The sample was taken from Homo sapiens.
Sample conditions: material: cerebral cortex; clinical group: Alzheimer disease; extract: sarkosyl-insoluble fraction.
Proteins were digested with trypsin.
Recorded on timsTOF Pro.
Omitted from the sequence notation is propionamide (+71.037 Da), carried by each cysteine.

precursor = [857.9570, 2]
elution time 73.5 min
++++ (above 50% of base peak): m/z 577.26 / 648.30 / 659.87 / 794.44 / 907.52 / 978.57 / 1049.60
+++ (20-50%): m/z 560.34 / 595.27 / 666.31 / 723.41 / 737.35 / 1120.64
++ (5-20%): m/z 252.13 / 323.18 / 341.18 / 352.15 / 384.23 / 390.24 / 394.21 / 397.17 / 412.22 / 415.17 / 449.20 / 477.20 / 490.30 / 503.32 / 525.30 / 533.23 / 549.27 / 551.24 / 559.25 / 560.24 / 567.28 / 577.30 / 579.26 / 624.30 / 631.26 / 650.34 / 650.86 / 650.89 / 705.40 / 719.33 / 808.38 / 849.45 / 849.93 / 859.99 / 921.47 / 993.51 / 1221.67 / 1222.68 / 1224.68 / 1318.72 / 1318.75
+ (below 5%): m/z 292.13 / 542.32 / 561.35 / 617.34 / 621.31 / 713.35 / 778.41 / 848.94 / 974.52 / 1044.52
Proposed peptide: TLGSNATYIAKTTVM(+15.99)K
Estimated probability: 90%
Mods: oxidation on M15
Chemical formula: C74H127N19O25S
Monoisotopic mass: 1713.8971 Da
Precursor error: +1.4 ppm
Bond coverage: 3 of 15
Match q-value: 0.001
Taxon: Homo sapiens
Observed mass: 1713.899 Da
Order not shown by the fragments: T1-Y8, K11-K16
Peak labels: {"b4-18": 341.18, "int. TTVM(+15.99)": 449.20, "y5-18": 577.30, "y6-18": 705.40, "y6": 723.41, "y7": 794.44, "b8": 808.38, "precursor-18^2": 848.94, "precursor-17^2": 849.45, "y8": 907.52, "b9": 921.47, "y11-18": 1224.68}